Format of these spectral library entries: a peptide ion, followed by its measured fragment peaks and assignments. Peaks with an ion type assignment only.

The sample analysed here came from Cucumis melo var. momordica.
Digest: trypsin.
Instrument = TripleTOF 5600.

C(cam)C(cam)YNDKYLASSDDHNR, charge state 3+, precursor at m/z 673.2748
mz:133.04 int:12 (a1)
mz:136.08 int:25 (immonium Y)
mz:175.12 int:3 (y1)
mz:289.16 int:5 (y2)
mz:293.07 int:5 (a2)
mz:321.07 int:20 (b2)
mz:426.22 int:27 (y3)
mz:484.13 int:6 (b3)
mz:502.68 int:5 (b7(2+))
mz:521.24 int:5 (int YNDK)
mz:541.25 int:17 (y4)
mz:598.17 int:5 (b4)
mz:638.26 int:2 (b10(2+))
mz:653.31 int:5 (y11(2+))
mz:656.27 int:14 (y5)
mz:696.18 int:5 (b5-NH3)
mz:713.20 int:14 (b5)
mz:743.30 int:34 (y6)
mz:812.34 int:5 (y7-H2O)
mz:813.32 int:3 (y7-NH3)
mz:823.29 int:3 (b6-H2O)
mz:824.28 int:3 (b6-NH3)
mz:830.34 int:100 (y7)
mz:841.30 int:11 (b6)
mz:883.36 int:5 (y8-H2O)
mz:884.35 int:2 (y8-NH3)
mz:901.37 int:92 (y8)
mz:976.37 int:9 (a7)
mz:986.35 int:3 (b7-H2O)
mz:987.34 int:9 (b7-NH3)
mz:996.44 int:4 (y9-H2O)
mz:1004.36 int:25 (b7)
mz:1014.46 int:34 (y9)
mz:1089.45 int:8 (a8)
mz:1100.42 int:3 (b8-NH3)
mz:1117.44 int:12 (b8)
mz:1177.52 int:14 (y10)
mz:1188.48 int:6 (b9)
mz:1420.63 int:4 (y12)
mz:1534.70 int:5 (y13)
mz:1679.75 int:3 (y14-H2O)
mz:1697.75 int:15 (y14)
mz:1857.78 int:8 (y15)
mz:2017.81 int:34 (prec)
Match confidence: 99%

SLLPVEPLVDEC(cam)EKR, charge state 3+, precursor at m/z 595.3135
mz:158.09 int:2 (y1-NH3)
mz:169.13 int:27 (int PV-CO)
mz:173.13 int:32 (a2)
mz:175.12 int:5 (y1)
mz:197.13 int:16 (int PV)
mz:201.12 int:52 (b2)
mz:211.14 int:5 (int LP)
mz:314.21 int:8 (b3)
mz:326.17 int:18 (int PVE)
mz:439.25 int:3 (int LPVE)
mz:490.92 int:14 (y12(3+))
mz:592.29 int:5 (y4)
mz:721.32 int:4 (y5)
mz:836.35 int:22 (y6)
mz:935.42 int:13 (y7)
mz:1048.50 int:4 (y8)
mz:1145.56 int:100 (y9)
mz:1256.59 int:15 (y10-H2O)
mz:1257.58 int:5 (y10-NH3)
mz:1274.60 int:11 (y10)
mz:1373.67 int:2 (y11)
mz:1470.72 int:53 (y12)
mz:1583.79 int:5 (y13)
Match confidence: 99%